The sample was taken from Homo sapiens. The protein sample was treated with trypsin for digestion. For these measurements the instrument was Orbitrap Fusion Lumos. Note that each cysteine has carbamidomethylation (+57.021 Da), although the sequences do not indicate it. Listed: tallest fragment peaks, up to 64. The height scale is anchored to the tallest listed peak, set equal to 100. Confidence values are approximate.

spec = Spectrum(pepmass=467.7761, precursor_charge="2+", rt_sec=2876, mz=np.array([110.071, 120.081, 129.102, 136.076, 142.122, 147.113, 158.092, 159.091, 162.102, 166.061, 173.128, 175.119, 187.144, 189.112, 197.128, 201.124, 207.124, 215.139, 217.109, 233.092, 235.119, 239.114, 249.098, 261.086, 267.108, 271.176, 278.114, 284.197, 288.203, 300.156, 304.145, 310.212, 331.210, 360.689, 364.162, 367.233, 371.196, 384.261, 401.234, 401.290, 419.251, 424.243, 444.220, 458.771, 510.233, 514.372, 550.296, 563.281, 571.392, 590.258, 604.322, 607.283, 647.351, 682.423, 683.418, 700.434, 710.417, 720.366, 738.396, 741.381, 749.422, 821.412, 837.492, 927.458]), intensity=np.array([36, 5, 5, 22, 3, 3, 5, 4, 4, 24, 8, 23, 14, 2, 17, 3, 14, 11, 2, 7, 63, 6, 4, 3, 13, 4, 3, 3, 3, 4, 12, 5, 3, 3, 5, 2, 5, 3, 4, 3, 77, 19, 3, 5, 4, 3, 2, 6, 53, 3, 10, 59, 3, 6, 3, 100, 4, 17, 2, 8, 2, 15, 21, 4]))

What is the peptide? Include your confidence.
PHEGLLLR 99%

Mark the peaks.
- 110.071: imm. H
- 158.092: y1-17
- 175.119: y1
- 207.124: a2
- 217.109: b2-18
- 235.119: b2
- 239.114: internal HE-28
- 249.098: internal HE-18
- 267.108: internal HE
- 271.176: y2-17
- 284.197: internal GLL
- 288.203: y2
- 300.156: internal EGL
- 364.162: b3
- 384.261: y3-17
- 401.290: y3
- 419.251: y7^2
- 458.771: precursor-18^2
- 514.372: y4
- 571.392: y5
- 647.351: b6
- 682.423: y6-18
- 700.434: y6
- 837.492: y7

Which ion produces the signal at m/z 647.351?
The ion at m/z 647.351 is b6, corresponding to the first 6 residues (PHEGLL), charge 1+.

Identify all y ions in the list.
y1, y2, y3, y4, y5, y6 and y7.

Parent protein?
Amino acid transporter heavy chain SLC3A2 (SLC3A2, P08195), residues 618 to 625.